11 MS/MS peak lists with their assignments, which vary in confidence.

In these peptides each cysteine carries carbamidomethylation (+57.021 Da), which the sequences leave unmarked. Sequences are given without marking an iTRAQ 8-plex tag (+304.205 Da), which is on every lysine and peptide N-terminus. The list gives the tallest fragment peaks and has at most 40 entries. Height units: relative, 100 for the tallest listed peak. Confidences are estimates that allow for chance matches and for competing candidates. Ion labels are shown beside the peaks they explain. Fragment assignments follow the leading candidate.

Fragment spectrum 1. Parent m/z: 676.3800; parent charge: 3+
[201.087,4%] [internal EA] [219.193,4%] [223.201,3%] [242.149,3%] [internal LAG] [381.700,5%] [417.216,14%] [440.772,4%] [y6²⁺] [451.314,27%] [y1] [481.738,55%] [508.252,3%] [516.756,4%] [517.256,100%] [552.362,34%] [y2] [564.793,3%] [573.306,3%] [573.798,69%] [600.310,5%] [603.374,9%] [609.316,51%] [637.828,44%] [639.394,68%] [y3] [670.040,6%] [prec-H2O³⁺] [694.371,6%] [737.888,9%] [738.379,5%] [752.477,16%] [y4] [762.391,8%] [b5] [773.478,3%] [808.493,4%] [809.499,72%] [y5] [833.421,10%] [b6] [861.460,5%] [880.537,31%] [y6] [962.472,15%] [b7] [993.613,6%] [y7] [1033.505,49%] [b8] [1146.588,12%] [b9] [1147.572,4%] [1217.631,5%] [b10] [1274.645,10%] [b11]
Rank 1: AADEAAEALAGLSTK picked at isotope +1
Match probability: 0.99
Also possible: none found
Modifications: only the fixed ones
Chemical formula: C73[13C]14H148N22[15N]2O30
Bonds covered: 10 of 14
Source protein: RanBD1 domain-containing protein (PTTT1_LOCUS1947, A0A8J9T4H2)

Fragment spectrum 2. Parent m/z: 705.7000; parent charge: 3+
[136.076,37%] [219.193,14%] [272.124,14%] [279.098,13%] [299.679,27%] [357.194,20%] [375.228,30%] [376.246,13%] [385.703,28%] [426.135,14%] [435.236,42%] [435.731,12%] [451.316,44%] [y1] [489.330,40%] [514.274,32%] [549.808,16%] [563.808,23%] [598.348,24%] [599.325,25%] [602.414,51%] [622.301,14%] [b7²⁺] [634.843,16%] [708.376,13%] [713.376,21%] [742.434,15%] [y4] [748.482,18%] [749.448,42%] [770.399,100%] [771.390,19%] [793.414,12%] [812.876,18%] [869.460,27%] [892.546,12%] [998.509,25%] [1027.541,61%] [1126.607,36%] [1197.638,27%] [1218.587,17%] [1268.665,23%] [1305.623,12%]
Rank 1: NIDICHWESFGK picked at isotope +1
Match probability: 0.20
Also possible: N[Deamidated]IDICHWESFGK (confidence 0.10); something else (confidence 0.70)
A deamidated peptide is hard to tell from a heavier isotope of the unmodified one.

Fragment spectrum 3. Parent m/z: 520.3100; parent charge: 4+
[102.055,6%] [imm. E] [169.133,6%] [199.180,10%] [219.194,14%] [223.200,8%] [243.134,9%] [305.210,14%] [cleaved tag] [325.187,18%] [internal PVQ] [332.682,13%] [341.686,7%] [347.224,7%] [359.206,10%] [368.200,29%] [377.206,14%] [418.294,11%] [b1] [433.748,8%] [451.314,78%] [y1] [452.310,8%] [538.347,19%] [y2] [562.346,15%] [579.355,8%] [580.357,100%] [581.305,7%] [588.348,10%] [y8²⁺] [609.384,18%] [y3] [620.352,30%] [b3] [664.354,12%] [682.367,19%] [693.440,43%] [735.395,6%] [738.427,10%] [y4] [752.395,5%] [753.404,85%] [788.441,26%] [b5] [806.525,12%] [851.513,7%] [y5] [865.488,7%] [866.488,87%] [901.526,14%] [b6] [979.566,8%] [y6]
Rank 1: LSDPALPVQIEASK picked at isotope +2
Match probability: 0.99
Also possible: none found
Modifications: only the fixed ones
Chemical formula: C79[13C]14H158N22[15N]2O28
Bonds covered: 10 of 13
Source protein: Importin N-terminal domain-containing protein (PHATRDRAFT_26387, B7FVE6)

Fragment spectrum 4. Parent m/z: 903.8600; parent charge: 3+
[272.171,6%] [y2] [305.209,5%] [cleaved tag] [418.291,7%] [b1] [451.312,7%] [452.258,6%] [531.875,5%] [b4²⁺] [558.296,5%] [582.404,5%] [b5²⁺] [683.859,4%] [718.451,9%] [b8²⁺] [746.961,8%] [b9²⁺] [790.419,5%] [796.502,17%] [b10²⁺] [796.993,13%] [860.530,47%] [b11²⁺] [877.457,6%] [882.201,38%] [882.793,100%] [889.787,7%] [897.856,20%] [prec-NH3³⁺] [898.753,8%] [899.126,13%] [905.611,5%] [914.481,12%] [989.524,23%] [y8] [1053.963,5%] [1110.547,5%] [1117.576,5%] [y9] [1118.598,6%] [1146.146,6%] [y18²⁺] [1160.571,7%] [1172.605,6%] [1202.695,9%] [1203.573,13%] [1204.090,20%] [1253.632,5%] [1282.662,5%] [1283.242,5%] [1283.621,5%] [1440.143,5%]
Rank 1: ILKVTNSAGVQPLNFM[Oxidation]VPR picked at isotope +1
Match probability: 0.85
Also possible: something else (confidence 0.15)
Modifications: oxidation on M16
Chemical formula: C108[13C]14H206N32[15N]2O32S
Bonds covered: 8 of 18
Source protein: Coronin (PTTT1_LOCUS38419, A0A8J9SC02)

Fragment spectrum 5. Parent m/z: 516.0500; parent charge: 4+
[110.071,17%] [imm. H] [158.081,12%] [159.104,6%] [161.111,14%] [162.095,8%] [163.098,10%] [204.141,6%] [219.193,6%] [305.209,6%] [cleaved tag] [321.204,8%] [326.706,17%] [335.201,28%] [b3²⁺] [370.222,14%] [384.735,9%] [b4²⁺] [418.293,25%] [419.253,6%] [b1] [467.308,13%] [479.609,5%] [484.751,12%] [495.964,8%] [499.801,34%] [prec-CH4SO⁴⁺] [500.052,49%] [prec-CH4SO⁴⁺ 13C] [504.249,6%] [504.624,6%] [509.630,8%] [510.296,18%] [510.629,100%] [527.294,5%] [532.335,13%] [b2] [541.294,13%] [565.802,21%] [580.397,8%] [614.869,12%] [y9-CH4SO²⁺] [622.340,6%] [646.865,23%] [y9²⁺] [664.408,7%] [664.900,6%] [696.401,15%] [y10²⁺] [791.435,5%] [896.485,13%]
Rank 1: NLHVSGPVRM[Oxidation]PTK picked at isotope +1
Match probability: 0.35
Also possible: something else (confidence 0.65)

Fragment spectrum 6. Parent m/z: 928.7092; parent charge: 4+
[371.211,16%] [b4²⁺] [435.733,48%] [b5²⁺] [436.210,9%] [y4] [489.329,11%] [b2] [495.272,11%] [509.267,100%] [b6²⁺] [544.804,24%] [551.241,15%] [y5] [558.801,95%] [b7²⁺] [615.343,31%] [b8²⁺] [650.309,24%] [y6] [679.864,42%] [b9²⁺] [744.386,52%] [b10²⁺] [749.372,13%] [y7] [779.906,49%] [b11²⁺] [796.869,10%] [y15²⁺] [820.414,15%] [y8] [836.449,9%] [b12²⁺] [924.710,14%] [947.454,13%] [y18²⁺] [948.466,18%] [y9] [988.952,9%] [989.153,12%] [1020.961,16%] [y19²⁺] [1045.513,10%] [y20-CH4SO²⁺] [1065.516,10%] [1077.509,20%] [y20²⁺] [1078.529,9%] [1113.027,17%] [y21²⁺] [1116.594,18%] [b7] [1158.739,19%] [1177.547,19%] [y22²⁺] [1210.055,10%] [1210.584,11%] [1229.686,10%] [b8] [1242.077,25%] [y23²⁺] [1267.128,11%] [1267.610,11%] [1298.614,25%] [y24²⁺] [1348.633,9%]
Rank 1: AIHDEFVIEEALM[Oxidation]TTVHAM[Dioxidation]TATQAVVDSSSR
Match probability: 0.85
Also possible: something else (confidence 0.15)
Modifications: oxidation on M13 and dioxidation on M19
Chemical formula: C150[13C]7H255N42[15N]O56S2
Bonds covered: 18 of 30
Source protein: Glyceraldehyde-3-phosphate dehydrogenase (GapC1, Q9M7R4)

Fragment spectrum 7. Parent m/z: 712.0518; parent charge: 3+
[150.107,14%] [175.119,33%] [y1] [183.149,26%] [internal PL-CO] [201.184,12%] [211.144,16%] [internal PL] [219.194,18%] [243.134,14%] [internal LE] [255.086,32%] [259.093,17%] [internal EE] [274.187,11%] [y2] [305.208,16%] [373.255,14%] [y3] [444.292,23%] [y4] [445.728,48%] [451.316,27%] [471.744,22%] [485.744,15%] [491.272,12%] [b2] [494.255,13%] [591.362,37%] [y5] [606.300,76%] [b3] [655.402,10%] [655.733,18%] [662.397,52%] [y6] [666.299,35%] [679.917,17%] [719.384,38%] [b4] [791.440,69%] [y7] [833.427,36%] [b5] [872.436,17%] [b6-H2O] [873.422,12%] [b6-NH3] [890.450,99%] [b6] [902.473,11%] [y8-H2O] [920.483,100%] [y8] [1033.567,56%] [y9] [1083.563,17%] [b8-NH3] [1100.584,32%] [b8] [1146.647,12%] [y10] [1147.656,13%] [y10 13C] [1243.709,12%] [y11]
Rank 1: GEDINGPLLEEAFAVVR picked at isotope +1
Match probability: 0.99
Also possible: none found
Modifications: only the fixed ones
Chemical formula: C88[13C]7H153N24[15N]O30
Bonds covered: 15 of 16
Source protein: SecA DEAD-like N-terminal domain-containing protein (PTTT1_LOCUS1297, A0A8J9S1E1)

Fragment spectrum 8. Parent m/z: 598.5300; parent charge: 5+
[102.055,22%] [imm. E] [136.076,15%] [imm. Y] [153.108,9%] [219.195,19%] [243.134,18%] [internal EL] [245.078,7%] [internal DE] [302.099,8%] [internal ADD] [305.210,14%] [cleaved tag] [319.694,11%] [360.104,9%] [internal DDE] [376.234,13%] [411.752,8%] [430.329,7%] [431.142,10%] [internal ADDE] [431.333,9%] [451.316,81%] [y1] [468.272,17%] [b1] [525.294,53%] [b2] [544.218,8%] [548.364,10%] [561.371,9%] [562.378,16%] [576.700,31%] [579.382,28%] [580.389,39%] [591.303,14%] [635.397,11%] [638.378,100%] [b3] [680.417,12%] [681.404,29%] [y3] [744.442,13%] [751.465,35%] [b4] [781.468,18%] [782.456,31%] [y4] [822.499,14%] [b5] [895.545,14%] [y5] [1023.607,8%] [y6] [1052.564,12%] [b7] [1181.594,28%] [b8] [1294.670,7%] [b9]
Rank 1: YGLLADDELELDTVLQLTTQ[Deamidated]K picked at isotope +1
Match probability: 0.50
Also possible: YGLLADDELELDTVLQ[Deamidated]LTTQK picked at isotope +1 (confidence 0.30); YGLLADDELELDTVLQLTTQK picked at isotope +2 (confidence 0.10)
A deamidated peptide is hard to tell from a heavier isotope of the unmodified one.
Source protein: Small ribosomal subunit protein uS4 N-terminal domain-containing protein (PTTT1_LOCUS29513, A0A8J9X856)

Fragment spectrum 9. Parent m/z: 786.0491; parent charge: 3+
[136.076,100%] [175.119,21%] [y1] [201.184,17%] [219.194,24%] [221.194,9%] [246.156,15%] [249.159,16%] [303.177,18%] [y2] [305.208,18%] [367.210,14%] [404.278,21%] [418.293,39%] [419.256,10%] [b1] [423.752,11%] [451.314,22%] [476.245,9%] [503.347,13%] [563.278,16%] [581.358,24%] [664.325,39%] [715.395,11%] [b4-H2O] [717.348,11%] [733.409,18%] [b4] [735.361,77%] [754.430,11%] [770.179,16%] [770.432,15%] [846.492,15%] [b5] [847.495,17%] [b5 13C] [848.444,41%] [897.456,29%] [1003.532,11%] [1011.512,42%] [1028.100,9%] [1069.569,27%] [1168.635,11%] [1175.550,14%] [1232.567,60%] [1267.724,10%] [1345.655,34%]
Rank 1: NVNTILADAVM[Oxidation]GMDTADQR picked at isotope +1
Match probability: 0.40
Also possible: NVNTILADAVMGM[Oxidation]DTADQR picked at isotope +1 (confidence 0.30); something else (confidence 0.30)
The doubt is over which residue is modified.

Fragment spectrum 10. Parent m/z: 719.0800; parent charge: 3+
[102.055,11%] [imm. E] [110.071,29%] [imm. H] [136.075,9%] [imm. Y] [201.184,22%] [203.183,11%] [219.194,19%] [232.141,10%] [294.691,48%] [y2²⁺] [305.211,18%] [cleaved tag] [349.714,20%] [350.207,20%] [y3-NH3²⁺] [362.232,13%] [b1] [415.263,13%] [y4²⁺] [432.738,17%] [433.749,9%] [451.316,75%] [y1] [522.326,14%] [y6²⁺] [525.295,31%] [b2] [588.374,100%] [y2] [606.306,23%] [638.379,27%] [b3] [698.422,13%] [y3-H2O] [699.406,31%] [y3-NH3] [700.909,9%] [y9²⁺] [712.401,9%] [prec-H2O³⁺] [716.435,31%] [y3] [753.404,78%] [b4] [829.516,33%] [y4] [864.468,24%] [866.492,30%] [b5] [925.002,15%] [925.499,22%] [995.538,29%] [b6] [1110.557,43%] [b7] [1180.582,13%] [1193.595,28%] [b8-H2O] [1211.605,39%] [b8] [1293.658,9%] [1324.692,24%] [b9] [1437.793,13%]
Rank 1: GYIDLEDTLLQHK picked at isotope +2
Match probability: 0.99
Also possible: none found
Modifications: only the fixed ones
Chemical formula: C83[13C]14H157N23[15N]2O29
Bonds covered: 12 of 12
Source protein: Complex 1 LYR protein domain-containing protein (PHATRDRAFT_bd1704, B7S480)

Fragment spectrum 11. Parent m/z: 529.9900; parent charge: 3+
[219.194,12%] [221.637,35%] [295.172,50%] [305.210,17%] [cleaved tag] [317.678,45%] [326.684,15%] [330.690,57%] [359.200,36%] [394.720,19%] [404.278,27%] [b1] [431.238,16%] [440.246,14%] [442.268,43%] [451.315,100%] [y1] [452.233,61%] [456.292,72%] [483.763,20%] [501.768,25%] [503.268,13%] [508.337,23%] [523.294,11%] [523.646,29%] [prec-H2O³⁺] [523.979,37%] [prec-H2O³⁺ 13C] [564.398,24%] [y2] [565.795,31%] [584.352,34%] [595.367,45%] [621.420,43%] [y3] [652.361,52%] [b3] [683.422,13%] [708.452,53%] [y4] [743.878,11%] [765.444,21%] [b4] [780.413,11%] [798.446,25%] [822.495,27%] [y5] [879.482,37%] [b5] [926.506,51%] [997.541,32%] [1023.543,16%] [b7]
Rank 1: VTM[Oxidation]INSGLK picked at isotope +1
Match probability: 0.99
Also possible: none found
Modifications: oxidation on M3
Chemical formula: C55[13C]14H123N17[15N]2O20S
Bonds covered: 7 of 8
Source protein: SAM-dependent MTase RsmB/NOP-type domain-containing protein (PHATRDRAFT_48154, B7G664)

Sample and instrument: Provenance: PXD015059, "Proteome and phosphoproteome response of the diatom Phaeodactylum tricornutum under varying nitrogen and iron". Source organism: Phaeodactylum tricornutum. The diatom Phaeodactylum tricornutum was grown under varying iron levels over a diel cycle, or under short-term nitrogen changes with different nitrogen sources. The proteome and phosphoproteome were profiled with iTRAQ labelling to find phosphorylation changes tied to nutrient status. Digestion: trypsin. Spectrometer: LTQ Orbitrap Velos.